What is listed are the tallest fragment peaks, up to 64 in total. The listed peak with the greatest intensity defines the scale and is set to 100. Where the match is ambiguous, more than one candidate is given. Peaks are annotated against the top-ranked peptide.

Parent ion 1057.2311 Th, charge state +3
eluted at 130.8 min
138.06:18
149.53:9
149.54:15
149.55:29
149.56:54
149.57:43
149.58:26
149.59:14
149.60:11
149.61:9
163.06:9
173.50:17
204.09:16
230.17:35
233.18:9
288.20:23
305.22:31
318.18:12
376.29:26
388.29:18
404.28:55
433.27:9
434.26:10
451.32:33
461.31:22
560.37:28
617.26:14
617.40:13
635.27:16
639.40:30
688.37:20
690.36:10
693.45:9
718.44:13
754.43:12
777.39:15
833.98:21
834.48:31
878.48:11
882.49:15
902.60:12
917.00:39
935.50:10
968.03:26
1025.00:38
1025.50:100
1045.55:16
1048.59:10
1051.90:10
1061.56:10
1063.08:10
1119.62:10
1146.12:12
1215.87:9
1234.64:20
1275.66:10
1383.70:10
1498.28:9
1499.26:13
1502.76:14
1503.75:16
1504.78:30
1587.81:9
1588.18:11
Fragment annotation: y1 451.32; y3 639.40; y4 754.43; y5 882.49; y6 1045.55; y10 1502.76; y11(2+) 968.03; y15(2+) 1146.12; b1 404.28; b2 461.31; b3 560.37; b4 617.40; b5 718.44; b6 878.48; b7 935.50; b8 1048.59; b9 1119.62; b10 1234.64; b11(2+) 833.98; a1 376.29; tag ion 305.22; b11(2+) isotope 834.48
Potential peptides:
1. (tmtpro)-VGVGTC(cam)GIADK(tmtpro)PMTQYQDTSK(tmtpro) selected as M+1, probability 0.65
2. (tmtpro)-VGVGTC(cam)GIADK(tmtpro)PMTQ(deam)YQDTSK(tmtpro), probability 0.20
Protein's organism: Mus musculus

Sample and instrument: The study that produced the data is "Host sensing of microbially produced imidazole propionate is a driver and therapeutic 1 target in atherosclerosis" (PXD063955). Source species: Mus musculus. Protease used: trypsin. The spectra come from Orbitrap Fusion, and fragmentation was by HCD.